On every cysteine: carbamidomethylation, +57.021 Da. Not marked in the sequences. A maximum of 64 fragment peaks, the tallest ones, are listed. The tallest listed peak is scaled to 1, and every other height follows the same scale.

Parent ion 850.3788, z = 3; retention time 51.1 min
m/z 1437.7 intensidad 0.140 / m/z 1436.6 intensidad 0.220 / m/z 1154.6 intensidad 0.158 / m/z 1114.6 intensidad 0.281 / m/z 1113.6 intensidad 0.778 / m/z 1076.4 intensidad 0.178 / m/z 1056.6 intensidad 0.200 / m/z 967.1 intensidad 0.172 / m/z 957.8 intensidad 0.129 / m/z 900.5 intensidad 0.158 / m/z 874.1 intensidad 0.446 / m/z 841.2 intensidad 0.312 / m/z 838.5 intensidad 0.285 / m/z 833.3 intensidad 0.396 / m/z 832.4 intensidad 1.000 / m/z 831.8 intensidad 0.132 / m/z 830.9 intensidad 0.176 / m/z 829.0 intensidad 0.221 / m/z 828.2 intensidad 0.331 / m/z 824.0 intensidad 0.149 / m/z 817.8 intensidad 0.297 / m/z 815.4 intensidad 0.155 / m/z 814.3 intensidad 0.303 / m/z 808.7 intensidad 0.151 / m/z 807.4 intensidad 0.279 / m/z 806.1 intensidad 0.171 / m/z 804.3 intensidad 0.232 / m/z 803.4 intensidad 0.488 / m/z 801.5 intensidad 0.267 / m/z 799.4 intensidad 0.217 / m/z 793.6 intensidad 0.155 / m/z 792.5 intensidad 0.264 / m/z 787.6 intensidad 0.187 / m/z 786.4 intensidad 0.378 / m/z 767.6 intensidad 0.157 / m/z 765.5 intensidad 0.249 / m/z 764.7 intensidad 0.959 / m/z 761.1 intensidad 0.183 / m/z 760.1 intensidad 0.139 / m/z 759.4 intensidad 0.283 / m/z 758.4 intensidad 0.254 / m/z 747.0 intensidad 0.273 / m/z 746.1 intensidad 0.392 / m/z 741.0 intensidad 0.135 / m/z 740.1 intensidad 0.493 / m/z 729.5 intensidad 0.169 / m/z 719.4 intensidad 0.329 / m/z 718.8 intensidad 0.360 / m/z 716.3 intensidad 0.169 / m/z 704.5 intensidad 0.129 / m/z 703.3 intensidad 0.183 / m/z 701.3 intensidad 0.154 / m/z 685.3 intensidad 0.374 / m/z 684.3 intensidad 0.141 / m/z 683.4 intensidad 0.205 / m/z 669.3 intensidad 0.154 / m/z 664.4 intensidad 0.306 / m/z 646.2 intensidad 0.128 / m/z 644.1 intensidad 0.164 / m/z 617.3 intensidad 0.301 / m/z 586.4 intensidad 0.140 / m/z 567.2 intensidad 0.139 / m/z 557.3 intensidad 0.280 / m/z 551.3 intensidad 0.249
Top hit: LEGEESRMSGECAPNVSVSVSTSH (highly likely, 90%)
Mods: only the fixed ones | Mass error: -0.9 ppm | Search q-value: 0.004 | Protein match: Keratin, type II cytoskeletal 1 (KRT1, P04264) | Precursor neutral mass: 2548.115 Da | Order taken from the database: L1-R7, M8-G10, E11-C12, N15-V16, S19-H24
Fragment assignments:
- 617.3: y6+
- 716.3: y7+
- 803.4: y8+
- 1113.6: y11+
- 801.5: b7+
- 1076.4: b10+
- 683.4: b12++
- 1436.6: b13+
- 718.8: b13++
- 767.6: b14++
- 874.1: b16++
- 967.1: b18++
- 758.4: b14-H2O++
- 804.3: y8+ isotope
- 1114.6: y11+ isotope
- 1437.7: b13+ isotope

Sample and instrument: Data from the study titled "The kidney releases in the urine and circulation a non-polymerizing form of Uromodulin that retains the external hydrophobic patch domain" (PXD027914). Source organism: Homo sapiens. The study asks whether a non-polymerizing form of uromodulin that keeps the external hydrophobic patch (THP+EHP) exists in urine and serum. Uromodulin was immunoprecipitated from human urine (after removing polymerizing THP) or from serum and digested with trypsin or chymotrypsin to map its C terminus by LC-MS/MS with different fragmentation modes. Cleaved with chymotrypsin. The fragmentation method was CID. Low-resolution MS/MS; allow 0.5 m/z on fragment masses.